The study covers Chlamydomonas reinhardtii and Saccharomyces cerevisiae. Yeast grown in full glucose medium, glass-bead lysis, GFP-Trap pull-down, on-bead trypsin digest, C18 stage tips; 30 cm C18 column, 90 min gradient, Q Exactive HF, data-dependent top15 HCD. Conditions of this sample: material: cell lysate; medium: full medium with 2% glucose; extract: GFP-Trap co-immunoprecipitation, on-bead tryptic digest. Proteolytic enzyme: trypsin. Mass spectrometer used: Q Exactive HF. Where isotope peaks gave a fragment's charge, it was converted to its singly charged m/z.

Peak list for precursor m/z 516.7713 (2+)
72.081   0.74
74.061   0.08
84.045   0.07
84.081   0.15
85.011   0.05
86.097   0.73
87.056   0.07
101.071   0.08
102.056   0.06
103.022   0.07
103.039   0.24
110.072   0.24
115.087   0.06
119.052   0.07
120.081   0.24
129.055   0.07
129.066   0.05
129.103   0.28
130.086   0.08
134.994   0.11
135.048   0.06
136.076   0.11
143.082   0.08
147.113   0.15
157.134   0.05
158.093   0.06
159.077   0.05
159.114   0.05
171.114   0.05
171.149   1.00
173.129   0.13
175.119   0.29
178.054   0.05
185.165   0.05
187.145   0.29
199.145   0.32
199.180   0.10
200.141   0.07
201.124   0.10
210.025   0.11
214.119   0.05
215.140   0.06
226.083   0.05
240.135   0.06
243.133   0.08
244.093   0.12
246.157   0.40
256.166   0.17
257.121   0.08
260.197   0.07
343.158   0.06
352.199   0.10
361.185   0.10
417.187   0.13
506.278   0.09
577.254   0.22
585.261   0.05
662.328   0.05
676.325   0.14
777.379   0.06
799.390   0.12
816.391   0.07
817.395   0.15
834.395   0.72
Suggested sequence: VVGTVTDDAR, probability 99%
Modifications: none
Explained intensity: 47%
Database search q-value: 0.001
Protein: Large ribosomal subunit protein eL18B (RPL18B, P0CX50)
Taxon: Saccharomyces cerevisiae
Neutral mass: 1031.528 Da
Stretches of unproven order: T6-D7
Peaks accounted for:
72.081   0.74 <imm V>
74.061   0.08 <imm T>
84.045   0.07 <unknown>
84.081   0.15 <unknown>
85.011   0.05 <unknown>
86.097   0.73 <unknown>
87.056   0.07 <unknown>
101.071   0.08 <unknown>
102.056   0.06 <unknown>
103.022   0.07 <unknown>
103.039   0.24 <unknown>
110.072   0.24 <unknown>
115.087   0.06 <unknown>
119.052   0.07 <unknown>
120.081   0.24 <unknown>
129.055   0.07 <unknown>
129.066   0.05 <unknown>
129.103   0.28 <unknown>
130.086   0.08 <unknown>
134.994   0.11 <unknown>
135.048   0.06 <unknown>
136.076   0.11 <unknown>
143.082   0.08 <unknown>
147.113   0.15 <unknown>
157.134   0.05 <unknown>
158.093   0.06 <y1-NH3+>
159.077   0.05 <int GT>
159.114   0.05 <unknown>
171.114   0.05 <unknown>
171.149   1.00 <a2+>
173.129   0.13 <int TV-CO>
175.119   0.29 <y1+>
178.054   0.05 <unknown>
185.165   0.05 <unknown>
187.145   0.29 <unknown>
199.145   0.32 <b2+>
199.180   0.10 <unknown>
200.141   0.07 <unknown>
201.124   0.10 <int TV>
210.025   0.11 <unknown>
214.119   0.05 <unknown>
215.140   0.06 <unknown>
226.083   0.05 <unknown>
240.135   0.06 <unknown>
243.133   0.08 <unknown>
244.093   0.12 <unknown>
246.157   0.40 <y2+>
256.166   0.17 <b3+>
257.121   0.08 <unknown>
260.197   0.07 <unknown>
343.158   0.06 <unknown>
352.199   0.10 <unknown>
361.185   0.10 <y3+>
417.187   0.13 <unknown>
506.278   0.09 <unknown>
577.254   0.22 <y5+>
585.261   0.05 <unknown>
662.328   0.05 <unknown>
676.325   0.14 <y6+>
777.379   0.06 <y7+>
799.390   0.12 <unknown>
816.391   0.07 <y8-H2O+>
817.395   0.15 <unknown>
834.395   0.72 <y8+>